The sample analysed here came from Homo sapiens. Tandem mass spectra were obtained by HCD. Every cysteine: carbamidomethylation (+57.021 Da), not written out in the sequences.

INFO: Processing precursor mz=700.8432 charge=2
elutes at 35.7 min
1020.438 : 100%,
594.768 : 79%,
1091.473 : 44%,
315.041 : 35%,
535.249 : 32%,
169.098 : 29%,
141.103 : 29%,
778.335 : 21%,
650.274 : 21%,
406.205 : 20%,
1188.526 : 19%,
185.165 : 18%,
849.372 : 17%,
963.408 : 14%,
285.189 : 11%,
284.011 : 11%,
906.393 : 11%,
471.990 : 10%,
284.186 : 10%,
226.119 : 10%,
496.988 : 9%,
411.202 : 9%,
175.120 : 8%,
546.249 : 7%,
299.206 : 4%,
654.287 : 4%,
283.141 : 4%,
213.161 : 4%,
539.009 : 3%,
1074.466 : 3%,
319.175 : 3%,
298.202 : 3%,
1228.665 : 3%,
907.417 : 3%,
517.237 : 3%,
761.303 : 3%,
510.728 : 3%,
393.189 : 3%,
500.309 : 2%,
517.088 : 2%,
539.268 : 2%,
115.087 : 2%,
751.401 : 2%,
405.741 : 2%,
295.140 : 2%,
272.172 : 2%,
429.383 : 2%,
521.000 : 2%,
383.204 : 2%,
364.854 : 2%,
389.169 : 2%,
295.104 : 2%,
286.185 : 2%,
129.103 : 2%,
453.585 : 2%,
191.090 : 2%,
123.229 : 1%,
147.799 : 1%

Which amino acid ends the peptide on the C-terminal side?
Arginine, i.e. R.

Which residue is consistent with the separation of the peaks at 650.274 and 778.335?
The gap is 128.061, which matches glutamine (Q), residue mass 128.059.

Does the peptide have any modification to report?
No, nothing to report.

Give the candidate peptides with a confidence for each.
- VLPAGGGAQDESGSR | very high

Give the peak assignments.
141.103 -> int(PA-CO) | 169.098 -> int(PA) | 175.120 -> y1+ | 185.165 -> a2+ | 213.161 -> b2+ | 226.119 -> int(PAG) | 283.141 -> int(PAGG) | 319.175 -> y3+ | 406.205 -> y4+ | 411.202 -> int(PAGGGA) | 510.728 -> y11++ | 517.237 -> y5-H2O+ | 535.249 -> y5+ | 594.768 -> y13++ | 650.274 -> y6+ | 761.303 -> y7-NH3+ | 778.335 -> y7+ | 849.372 -> y8+ | 906.393 -> y9+ | 963.408 -> y10+ | 1020.438 -> y11+ | 1091.473 -> y12+ | 1188.526 -> y13+

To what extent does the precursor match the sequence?
The error is +1.9 ppm, given a calculated m/z of 700.8419.

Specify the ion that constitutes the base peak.
That's y11+ at m/z 1020.438, in other words the last 11 residues (GGGAQDESGSR), charge 1+.

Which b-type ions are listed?
b2.

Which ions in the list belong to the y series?
y1, y3, y4, y5, y6, y7, y8, y9, y10, y11, y12 and y13.